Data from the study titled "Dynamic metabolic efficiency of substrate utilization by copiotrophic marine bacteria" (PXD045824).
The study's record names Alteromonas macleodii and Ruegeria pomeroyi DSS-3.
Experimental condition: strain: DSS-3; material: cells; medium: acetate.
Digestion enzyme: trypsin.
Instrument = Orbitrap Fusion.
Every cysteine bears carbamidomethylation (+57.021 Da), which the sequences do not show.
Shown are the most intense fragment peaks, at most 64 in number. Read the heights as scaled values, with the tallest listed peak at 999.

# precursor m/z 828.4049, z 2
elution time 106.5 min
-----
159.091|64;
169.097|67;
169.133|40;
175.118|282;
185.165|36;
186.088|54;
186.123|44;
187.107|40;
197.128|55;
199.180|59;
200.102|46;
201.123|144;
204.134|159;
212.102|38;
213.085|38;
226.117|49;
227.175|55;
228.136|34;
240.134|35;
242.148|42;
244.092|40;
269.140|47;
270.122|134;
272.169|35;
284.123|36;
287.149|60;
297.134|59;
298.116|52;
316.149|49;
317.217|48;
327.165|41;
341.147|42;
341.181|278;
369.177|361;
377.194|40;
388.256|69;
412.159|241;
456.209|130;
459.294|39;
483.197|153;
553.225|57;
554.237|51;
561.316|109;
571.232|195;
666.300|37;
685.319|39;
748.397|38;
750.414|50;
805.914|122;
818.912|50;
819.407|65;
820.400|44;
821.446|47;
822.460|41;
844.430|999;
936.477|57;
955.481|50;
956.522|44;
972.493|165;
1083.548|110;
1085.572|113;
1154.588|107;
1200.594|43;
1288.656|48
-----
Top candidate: [Gln->pyro-Glu]-QSGLSDLQPGEALAMR (near certain)
Modifications: cyclisation to pyroglutamate on the N-terminus
Theoretical neutral mass: 1654.7985 Da
Error: -1.9 ppm
Explained intensity: 53%
Cleavages seen: 8 of 15
Organism: Ruegeria pomeroyi
Precursor neutral mass: 1654.795 Da
Residues whose order the peaks leave open: Q1-L4, P9-E11, A12-L13, A14-M15
Matched peaks: 175.118: y1; 201.123: int LS; 226.117: int QP; 242.148: int LQ; 284.123: int PGE; 316.149: int LSD; 341.181: a4; 369.177: b4; 377.194: y3; 456.209: b5; 553.225: b6-H2O; 561.316: y5; 571.232: b6; 666.300: b7-H2O; 819.407: parent-H2O²⁺; 844.430: y8; 972.493: y9; 1085.572: y10; 1200.594: y11
Probable second peptide in the scan: QWNAAFDAGYAAALGK/2 at m/z 827.40, with 204.134: y2; 317.217: y3; 388.256: y4; 459.294: y5; 750.414: y8; 821.446: y9; 936.477: y10; 1083.548: y11